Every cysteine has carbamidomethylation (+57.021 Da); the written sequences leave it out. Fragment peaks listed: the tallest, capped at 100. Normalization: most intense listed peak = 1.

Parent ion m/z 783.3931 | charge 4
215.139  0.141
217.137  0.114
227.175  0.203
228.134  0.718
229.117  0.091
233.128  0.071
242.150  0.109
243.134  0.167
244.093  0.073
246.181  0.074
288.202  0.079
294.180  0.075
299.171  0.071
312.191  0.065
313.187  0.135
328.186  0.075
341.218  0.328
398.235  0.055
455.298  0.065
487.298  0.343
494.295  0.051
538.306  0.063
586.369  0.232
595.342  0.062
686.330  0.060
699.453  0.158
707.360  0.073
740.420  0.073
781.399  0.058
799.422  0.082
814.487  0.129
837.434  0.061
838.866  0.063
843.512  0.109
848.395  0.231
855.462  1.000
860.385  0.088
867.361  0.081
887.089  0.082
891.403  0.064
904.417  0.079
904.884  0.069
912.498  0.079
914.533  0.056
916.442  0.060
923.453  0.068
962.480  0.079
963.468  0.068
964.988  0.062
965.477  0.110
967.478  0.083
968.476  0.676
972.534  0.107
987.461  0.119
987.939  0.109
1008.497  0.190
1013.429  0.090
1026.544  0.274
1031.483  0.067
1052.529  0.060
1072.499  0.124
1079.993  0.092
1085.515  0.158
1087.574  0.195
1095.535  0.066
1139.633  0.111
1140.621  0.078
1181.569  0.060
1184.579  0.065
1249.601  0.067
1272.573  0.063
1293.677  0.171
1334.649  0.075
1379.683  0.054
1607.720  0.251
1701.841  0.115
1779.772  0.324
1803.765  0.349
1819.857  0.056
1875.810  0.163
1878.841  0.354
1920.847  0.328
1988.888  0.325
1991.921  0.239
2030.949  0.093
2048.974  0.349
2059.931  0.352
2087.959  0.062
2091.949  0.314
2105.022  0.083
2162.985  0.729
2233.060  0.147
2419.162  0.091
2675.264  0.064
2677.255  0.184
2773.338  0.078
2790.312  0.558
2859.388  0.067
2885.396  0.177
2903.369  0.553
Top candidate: NIILEEGKEILVGDVGQTVDDPYTTFVK + a calcium ion in place of two protons (+37.947 Da) (site open) - high
Precursor neutral mass: 3129.543 Da
Peak identities: 855.462 y7, 228.134 b2, 968.476 y26^3, 2790.312 y25, 1878.841 y17, 341.218 b3, 1779.772 y16, 1026.544 b9, 1991.921 y18, 227.175 int(II), 2677.255 y24, 2885.396 b26, 243.134 int(LE), 1085.515 y9, 215.139 int(LE-28), 987.461 y18-18^2, 1139.633 b10, 965.477 b18-17^2, 987.939 y18-17^2, 2419.162 y22, 2105.022 y19, 2773.338 y25-17, 246.181 y2, 923.453 b17^2, 1184.579 y10, 964.988 b18-18^2, 595.342 y5, 2087.959 y19-17, 1181.569 y21^2, 781.399 b14^2, 494.295 y4

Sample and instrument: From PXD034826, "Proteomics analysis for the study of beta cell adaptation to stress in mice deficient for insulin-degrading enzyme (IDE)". The sample derives from Mus musculus. Recorded for this sample: strain: NOD; material: pancreatic islets. Proteins were cut into peptides with trypsin. Instrument = timsTOF. Note that fragments of known charge are reported as if singly charged.